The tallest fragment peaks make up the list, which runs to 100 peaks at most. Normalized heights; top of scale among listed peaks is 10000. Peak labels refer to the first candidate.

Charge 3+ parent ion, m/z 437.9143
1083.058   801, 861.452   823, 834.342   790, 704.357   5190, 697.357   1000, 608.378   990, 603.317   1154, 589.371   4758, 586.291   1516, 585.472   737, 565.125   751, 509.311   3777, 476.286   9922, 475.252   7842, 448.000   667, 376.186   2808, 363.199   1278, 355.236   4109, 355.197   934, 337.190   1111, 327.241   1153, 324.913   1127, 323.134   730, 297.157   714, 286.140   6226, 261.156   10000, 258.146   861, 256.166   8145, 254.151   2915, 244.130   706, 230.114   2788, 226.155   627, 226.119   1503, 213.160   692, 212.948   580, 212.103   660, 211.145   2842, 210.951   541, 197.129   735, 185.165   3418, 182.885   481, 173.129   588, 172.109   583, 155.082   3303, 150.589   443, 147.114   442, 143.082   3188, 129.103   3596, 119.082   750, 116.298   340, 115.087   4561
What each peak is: 147.114 = y1 +K | 261.156 = y2 +N | 376.186 = y3 +D | 475.252 = y4 +V | 603.317 = y5 +Q | 704.357 = y6 +T | 143.082 = b2 +AA | 256.166 = b3 +L | 355.236 = b4 +V | 509.311 = b6 +PG | 608.378 = b7 +V | 129.103 = y1-H2O | 244.130 = y2-NH3 | 586.291 = y5-NH3 | 115.087 = a2 | 327.241 = a4 | 155.082 = internal-PG | 185.165 = internal-LV-CO | 197.129 = internal-VP | 212.103 = internal-TQ-H2O | 213.160 = internal-LV | 230.114 = internal-TQ | 254.151 = internal-VPG | 258.146 = internal-GVT | 355.197 = internal-PGVT
First choice: AALVPGVTQVDNK
Match confidence: high, 99%
Alternatives: nothing close
Formula: C57H98N16O19
Monoisotopic mass: 1310.7194 Da
Precursor error: +1.3 ppm
Protein: Ribosome assembly protein METTL17, mitochondrial (METTL17, Q9H7H0)
Organism: Homo sapiens
Order taken from the database: P5-G6

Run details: Organism: Homo sapiens. These are HCD spectra.